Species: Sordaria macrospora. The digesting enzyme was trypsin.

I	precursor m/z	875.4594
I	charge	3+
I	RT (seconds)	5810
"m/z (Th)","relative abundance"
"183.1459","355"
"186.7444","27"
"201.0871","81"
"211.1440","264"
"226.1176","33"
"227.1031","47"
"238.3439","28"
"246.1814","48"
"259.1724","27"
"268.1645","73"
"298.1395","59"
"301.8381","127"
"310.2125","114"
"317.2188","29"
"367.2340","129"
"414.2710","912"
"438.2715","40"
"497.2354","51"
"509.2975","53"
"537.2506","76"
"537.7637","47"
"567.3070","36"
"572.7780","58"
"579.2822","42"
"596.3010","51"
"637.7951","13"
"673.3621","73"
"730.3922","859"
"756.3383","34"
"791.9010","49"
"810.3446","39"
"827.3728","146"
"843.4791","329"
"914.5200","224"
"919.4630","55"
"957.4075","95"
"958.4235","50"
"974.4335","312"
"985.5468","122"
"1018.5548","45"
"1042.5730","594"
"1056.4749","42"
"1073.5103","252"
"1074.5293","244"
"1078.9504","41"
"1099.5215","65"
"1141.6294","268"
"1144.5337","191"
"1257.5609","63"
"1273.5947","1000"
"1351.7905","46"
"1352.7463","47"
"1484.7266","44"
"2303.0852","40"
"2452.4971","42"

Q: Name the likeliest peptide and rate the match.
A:
* VGPENVC[+57.0215]AFVAEPIVGAALGC[+57.0215]VPAVK: 99%

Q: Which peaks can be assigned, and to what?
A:
1273.5947,b12
414.2710,y4
730.3922,y7
1042.5730,y11
843.4791,y8
974.4335,b9
1141.6294,y12
211.1440,internal PI
1073.5103,b10
914.5200,y9
1144.5337,b11
827.3728,b8
367.2340,internal PIVG
985.5468,y10
310.2125,internal PIV
957.4075,b9-NH3
201.0871,internal AE
673.3621,y6
268.1645,internal VPA
298.1395,internal AEP
497.2354,b5
596.3010,b6
246.1814,y2
227.1031,internal PE
1351.7905,y14
1056.4749,b10-NH3
579.2822,b6-NH3
438.2715,internal PIVGA
810.3446,b8-NH3
756.3383,b7
317.2188,y3

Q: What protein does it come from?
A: Aminotransferase (SMACR_01849, A0A8S9A0N3), residues 216 to 241.

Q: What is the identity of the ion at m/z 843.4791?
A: The annotation at m/z 843.4791 is y8, which stands for the last 8 residues (LGCVPAVK), charge 1+.

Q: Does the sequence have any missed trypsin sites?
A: None were missed.